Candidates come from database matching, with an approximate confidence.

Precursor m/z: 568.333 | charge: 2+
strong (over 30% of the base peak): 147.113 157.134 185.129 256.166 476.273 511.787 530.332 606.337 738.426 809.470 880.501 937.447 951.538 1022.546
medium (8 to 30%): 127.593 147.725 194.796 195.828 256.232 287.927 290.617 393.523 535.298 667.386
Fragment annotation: 147.113 y(1) +K, 530.332 y(5), 667.386 y(6) +H, 738.426 y(7) +A, 809.470 y(8) +A, 880.501 y(9) +A, 951.538 y(10) +A, 476.273 y(10)^2, 511.787 y(11)^2 +A, 185.129 b(2) +LA, 256.166 b(3) +A, 606.337 b(7), 157.134 a(2)
Interpretation: LAAAAAHIAAQK - 0.99
Chemical formula: C50H86N16O14
Intensity explained: 75%
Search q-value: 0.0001
Protein: Actin cytoskeleton-regulatory complex protein PAN1-like isoform X1 (LOC113503212, A0A7E5WJI9)
Residues whose order the peaks leave open: I8-Q11

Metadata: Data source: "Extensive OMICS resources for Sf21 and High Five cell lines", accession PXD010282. The study covers Spodoptera frugiperda and Trichoplusia ni. The sample: strain: High Five; material: cells; extract: tryptic peptides, high pH reversed-phase prefractionated; method: MaxQuant Andromeda peak list, HCD FTMS. For digestion, trypsin was used. The peak lists were processed by MaxQuant, which moves fragments of known charge to their 1+ m/z.